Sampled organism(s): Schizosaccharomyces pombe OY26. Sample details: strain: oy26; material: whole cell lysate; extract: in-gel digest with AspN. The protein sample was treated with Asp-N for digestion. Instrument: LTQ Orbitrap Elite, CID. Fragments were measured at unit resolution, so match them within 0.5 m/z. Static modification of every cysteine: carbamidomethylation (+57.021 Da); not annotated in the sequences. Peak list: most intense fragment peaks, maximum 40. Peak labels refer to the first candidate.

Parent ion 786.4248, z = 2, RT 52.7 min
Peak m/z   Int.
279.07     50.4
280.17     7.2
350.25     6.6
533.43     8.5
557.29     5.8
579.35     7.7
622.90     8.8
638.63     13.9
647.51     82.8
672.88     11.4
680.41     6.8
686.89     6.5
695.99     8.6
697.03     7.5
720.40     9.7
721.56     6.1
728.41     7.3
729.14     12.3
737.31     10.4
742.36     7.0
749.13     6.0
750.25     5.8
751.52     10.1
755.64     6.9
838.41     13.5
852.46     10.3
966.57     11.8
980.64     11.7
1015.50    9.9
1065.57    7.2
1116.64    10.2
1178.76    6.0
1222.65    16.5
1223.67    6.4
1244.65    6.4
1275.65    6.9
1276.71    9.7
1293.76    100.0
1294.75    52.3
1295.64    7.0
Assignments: 279.07 y2, 350.25 y3, 720.40 y6, 1015.50 y9, 1116.64 y10, 1244.65 y11, 622.90 y11++, 729.14 y13++, 557.29 b5, 852.46 b8, 980.64 b9, 1222.65 b11, 1293.76 b12, 647.51 b12++, 695.99 b13++, 1275.65 b12-H2O, 1276.71 b12-NH3, 1223.67 b11 iso1, 1294.75 b12 iso1
Proposed peptides:
- DIVKTGTHKELAPY (prob. 99%)
Mods: none; Theoretical neutral mass: 1570.8355 Da; Bond coverage: 9 of 13; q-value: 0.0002; Neutral mass: 1570.835 Da; Residues the ladder does not order: I2-V3, G6-H8, E10-L11